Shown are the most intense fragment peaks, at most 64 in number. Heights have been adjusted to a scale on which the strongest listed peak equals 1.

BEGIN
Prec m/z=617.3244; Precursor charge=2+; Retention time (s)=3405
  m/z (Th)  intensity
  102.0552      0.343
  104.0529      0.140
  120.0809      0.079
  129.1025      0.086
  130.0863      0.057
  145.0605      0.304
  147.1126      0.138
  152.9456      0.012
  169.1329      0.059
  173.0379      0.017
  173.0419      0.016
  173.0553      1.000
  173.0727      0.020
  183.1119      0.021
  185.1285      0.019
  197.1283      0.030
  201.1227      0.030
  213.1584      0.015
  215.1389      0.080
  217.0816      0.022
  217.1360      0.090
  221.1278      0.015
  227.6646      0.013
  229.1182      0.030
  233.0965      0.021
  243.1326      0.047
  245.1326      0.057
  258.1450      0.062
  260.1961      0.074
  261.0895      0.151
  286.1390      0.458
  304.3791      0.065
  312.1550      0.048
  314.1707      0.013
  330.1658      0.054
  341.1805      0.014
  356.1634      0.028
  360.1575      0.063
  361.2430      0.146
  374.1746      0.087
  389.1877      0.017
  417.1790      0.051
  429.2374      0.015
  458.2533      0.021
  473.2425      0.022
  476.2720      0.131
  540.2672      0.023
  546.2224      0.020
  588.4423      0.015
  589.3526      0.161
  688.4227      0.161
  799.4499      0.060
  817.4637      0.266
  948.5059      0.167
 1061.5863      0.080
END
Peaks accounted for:
147.1126 y1 +K
260.1961 y2 +L
361.2430 y3 +T
476.2720 y4 +D
589.3526 y5 +I
688.4227 y6 +V
817.4637 y7 +E
948.5059 y8 +M
1061.5863 y9 +L
173.0553 b1 +(+43.01)-E
286.1390 b2 +L
417.1790 b3 +M
546.2224 b4 +E
129.1025 y1-H2O
130.0863 y1-NH3
799.4499 y7-H2O
145.0605 a1
258.1450 a2
389.1877 a3
197.1283 int. TL-H2O
201.1227 int. EV-CO
213.1584 int. VI
215.1389 int. TL
217.0816 int. DT
217.1360 int. LM-CO
229.1182 int. EV
233.0965 int. ME-CO
245.1326 int. LM
261.0895 int. ME
312.1550 int. IDT-H2O
330.1658 int. IDT
356.1634 int. LME-H2O
360.1575 int. MEV
374.1746 int. LME
473.2425 int. LMEV
102.0552 Imm-E
104.0529 Imm-M
Top hit: (+43.01)-ELMEVIDTLK, 0.90
PTMs: carbamylation on the N-terminus; Explained intensity: 91%; Bond coverage: 9 of 9; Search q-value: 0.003; Residues whose order the peaks leave open: none

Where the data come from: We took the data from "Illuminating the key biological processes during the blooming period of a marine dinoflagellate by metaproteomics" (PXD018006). The sample derives from Prorocentrum donghaiense. Sample conditions: material: cells (field phytoplankton); setting: coastal sea, dinoflagellate bloom area; extract: tryptic peptides, high-pH reversed-phase fraction. Protein digestion was performed with trypsin. Recorded with HCD fragmentation (instrument: Q Exactive HF).